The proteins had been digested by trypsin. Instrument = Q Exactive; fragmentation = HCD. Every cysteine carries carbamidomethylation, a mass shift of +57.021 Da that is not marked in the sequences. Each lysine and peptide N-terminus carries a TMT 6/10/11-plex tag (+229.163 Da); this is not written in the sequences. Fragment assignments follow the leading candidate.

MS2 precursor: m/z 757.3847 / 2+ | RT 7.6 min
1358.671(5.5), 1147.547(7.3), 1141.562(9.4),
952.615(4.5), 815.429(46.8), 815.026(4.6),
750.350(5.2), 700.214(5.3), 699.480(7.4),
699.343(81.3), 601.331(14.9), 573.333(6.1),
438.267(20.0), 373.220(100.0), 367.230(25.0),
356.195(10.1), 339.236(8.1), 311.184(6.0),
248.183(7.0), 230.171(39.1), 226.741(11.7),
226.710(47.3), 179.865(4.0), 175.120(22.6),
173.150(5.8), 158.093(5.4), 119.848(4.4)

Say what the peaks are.
ion	m/z
y1 +R	175.120
y3 +PT	373.220
y6 +PND	699.343
y10	1147.547
b1 +H	367.230
b2 +A	438.267
b3 +Y	601.331
b5 +VD	815.429
y1-NH3	158.093
y3-NH3	356.195
a1	339.236
a3	573.333
whole tag	230.171

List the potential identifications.
HAYVDPNDPTR [0.90]

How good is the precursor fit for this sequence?
With a calculated m/z of 757.3835, the error comes to +1.6 ppm.

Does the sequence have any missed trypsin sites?
There are none.

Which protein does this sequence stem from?
Classical AGP protein (At5g11680, Q9LYG2), residues 173 to 183; the same sequence is also encoded elsewhere (other genes: 1).